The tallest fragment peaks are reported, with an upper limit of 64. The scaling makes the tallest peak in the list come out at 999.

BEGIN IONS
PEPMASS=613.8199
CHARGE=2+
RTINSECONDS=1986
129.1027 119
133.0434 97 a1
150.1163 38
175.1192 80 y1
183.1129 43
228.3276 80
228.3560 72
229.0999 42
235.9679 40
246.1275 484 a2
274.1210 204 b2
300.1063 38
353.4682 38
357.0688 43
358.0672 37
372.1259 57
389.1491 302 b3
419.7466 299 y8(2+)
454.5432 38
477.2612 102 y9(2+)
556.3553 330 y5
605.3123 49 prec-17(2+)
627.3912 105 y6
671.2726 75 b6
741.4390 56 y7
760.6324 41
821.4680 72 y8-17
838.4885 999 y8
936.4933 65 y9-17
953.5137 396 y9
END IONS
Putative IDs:
1. C[+57.0215]LDPNAPGVKR, probability 99%
Formula: C51H87N17O16S; Mass error: +1.2 ppm; Matched intensity: 84%; Backbone bonds with an ion: 6 of 10; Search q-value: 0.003; Taxon: Mus musculus

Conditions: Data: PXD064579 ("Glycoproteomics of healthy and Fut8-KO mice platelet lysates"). Source organism: Mus musculus. Recorded for this sample: material: platelet lysate; extract: HILIC glycopeptide enrichment of tryptic peptides. Peptides were generated by digestion with trypsin. Acquisition details: instrument Orbitrap Exploris 480, fragmentation HCD.